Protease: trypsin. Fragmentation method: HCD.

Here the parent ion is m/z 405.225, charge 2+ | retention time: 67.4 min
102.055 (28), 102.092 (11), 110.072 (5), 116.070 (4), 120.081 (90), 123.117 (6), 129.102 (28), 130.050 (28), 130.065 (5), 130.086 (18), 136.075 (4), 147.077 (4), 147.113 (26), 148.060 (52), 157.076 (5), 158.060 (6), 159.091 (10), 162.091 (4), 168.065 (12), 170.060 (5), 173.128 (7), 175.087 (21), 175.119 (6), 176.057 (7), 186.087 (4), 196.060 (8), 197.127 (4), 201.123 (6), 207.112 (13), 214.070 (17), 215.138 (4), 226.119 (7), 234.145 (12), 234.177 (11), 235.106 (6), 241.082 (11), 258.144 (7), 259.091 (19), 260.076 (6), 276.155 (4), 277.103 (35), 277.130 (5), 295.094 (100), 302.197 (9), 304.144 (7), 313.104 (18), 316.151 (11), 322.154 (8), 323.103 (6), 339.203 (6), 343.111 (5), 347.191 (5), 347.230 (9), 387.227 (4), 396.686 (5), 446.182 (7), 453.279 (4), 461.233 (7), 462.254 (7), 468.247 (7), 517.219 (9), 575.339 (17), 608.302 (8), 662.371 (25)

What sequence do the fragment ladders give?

A neutral mass of 808.435 Da follows from the precursor at m/z 405.225 with charge 2+.

Reading from the C-terminal end, the y series starts at water plus a proton (19.018):
y1 147.113: +128.095 = K
y2 234.145: +87.032 = S
y3 347.230: +113.085 = L/I
y4 462.254: +115.024 = D
y5 575.339: +113.085 = L/I
y6 662.371: +87.032 = S
Spacing between the final y ion and MH+: 147.07 = F

With a calculated mass of 808.433 Da, FSLDLSK is the matched peptide. Caveat: nothing in these steps tells L from I.

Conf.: secure
Fragment matches: immonium F 120.081; y1-H2O 129.102; y1-NH3 130.086; y1 147.113; a2 207.112; y2 234.145; b2 235.106; SLD internal 316.151; y3 347.230; y4 462.254; y5 575.339; y6 662.371